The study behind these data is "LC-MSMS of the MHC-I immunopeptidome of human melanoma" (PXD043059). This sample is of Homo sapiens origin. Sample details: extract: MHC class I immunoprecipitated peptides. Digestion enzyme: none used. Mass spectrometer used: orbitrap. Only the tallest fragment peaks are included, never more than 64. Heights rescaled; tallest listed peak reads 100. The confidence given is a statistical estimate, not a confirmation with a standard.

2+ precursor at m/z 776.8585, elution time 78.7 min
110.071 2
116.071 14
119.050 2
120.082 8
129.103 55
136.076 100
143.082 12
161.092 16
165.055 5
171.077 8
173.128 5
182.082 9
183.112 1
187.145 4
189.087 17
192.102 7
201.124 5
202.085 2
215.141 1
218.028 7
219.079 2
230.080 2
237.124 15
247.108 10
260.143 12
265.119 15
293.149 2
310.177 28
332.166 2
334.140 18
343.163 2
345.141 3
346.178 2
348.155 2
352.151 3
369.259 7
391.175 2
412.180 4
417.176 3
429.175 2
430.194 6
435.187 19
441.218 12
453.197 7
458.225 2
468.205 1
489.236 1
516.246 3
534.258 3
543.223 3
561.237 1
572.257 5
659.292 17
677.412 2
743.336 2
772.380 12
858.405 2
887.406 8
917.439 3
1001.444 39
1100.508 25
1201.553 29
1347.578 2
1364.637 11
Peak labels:
182.082,y1
310.177,y2
441.218,y3
572.257,y4
659.292,y5
772.380,y6
887.406,y7
1001.444,y8
1100.508,y9
1201.553,y10
1364.637,y11
189.087,b2
352.151,b3
453.197,b4
293.149,y2-NH3
171.077,b2-H2O
334.140,b3-H2O
435.187,b4-H2O
534.258,b5-H2O
161.092,a2
173.128,int. TV-CO
183.112,int. TV-H2O
201.124,int. TV
202.085,int. ND-CO
219.079,int. SM
230.080,int. ND
237.124,int. TY-CO
247.108,int. TY-H2O
260.143,int. MK
265.119,int. TY
332.166,int. LSM
343.163,int. NDL
430.194,int. TVND
136.076,immonium Y
Candidates:
#1 STYTVNDLSMMKY (99%)
Formula: C67H105N15O23S2 | Theoretical neutral mass: 1551.6949 Da | Intensity explained: 74% | Bond coverage: 11 of 12 | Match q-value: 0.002